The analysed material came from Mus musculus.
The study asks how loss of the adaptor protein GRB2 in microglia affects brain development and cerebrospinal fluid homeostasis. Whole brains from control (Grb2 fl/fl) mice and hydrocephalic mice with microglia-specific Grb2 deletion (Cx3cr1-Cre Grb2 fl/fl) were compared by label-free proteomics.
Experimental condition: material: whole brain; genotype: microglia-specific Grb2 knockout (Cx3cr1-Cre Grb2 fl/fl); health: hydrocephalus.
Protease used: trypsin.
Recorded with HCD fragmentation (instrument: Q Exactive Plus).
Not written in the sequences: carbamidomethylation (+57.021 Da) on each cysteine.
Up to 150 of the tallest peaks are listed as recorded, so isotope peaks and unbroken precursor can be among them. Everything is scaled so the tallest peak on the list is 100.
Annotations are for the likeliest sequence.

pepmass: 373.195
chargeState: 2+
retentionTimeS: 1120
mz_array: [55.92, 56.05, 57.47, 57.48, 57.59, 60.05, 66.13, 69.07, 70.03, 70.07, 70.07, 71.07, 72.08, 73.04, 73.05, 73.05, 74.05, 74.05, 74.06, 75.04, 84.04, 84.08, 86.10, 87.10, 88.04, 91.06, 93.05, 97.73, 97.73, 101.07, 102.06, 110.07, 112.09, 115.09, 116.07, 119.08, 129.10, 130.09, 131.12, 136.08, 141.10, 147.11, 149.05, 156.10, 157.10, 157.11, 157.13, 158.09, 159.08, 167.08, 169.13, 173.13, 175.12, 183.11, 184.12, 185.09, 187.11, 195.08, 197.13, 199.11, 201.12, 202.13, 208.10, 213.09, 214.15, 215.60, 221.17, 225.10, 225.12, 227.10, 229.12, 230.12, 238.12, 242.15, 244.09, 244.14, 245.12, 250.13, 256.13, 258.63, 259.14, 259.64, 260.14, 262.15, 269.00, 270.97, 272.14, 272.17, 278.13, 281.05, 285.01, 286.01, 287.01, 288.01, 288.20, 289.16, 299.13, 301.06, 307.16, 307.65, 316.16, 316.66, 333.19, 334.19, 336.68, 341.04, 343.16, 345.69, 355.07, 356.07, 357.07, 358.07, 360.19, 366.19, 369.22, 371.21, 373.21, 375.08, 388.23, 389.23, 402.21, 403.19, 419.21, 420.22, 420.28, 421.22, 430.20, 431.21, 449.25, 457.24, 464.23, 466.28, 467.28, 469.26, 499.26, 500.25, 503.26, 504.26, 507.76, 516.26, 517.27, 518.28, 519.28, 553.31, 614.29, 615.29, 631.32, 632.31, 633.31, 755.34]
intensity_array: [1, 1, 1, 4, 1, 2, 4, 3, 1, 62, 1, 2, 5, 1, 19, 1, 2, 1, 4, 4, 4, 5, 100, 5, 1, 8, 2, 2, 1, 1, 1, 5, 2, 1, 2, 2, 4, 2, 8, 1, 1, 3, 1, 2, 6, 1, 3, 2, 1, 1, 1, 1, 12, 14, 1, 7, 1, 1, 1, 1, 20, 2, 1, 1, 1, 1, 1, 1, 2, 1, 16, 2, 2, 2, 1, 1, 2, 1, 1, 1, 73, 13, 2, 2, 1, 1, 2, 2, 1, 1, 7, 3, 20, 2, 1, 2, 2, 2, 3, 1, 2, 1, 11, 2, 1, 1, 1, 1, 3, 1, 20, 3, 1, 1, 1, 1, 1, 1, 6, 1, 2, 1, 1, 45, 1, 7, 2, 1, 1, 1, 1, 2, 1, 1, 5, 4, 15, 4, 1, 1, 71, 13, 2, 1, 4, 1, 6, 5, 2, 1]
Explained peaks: {"175.12": "y1", "262.15": "y2", "333.19": "y3", "420.22": "y4", "517.27": "y5", "259.14": "y5^2", "316.66": "y6^2", "229.12": "b2", "157.11": "y1-H2O", "158.09": "y1-NH3", "244.14": "y2-H2O", "245.12": "y2-NH3", "316.16": "y3-NH3", "402.21": "y4-H2O", "403.19": "y4-NH3", "499.26": "y5-H2O", "500.25": "y5-NH3", "250.13": "y5-H2O^2", "614.29": "y6-H2O", "201.12": "a2", "157.10": "int(PS-CO)", "159.08": "int(SA)", "167.08": "int(PS-H2O)", "185.09": "int(PS)", "213.09": "int(DP)", "238.12": "int(PSA-H2O)", "256.13": "int(PSA)", "343.16": "int(PSAS)", "60.05": "immonium S", "70.07": "immonium P", "86.10": "immonium L/I", "88.04": "immonium D", "112.09": "immonium R-NH3", "71.07": "immonium P isotope", "87.10": "immonium L/I isotope", "202.13": "a2 isotope", "230.12": "b2 isotope", "259.64": "y5^2 isotope", "260.14": "y5^2 2nd isotope", "334.19": "y3 isotope", "421.22": "y4 isotope", "518.28": "y5 isotope", "519.28": "y5 2nd isotope", "615.29": "y6-H2O isotope"}
Top candidate: IDPSASR - 99%
Modifications: none
Chemical formula: C30H52N10O12
Calculated monoisotopic mass: 744.3766 Da
Cleavages seen: 6 of 6
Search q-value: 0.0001
Source protein: Dual specificity mitogen-activated protein kinase kinase 4 (Map2k4, P47809)
Location: 273-279
Organism: Mus musculus
Residues the ladder does not order: none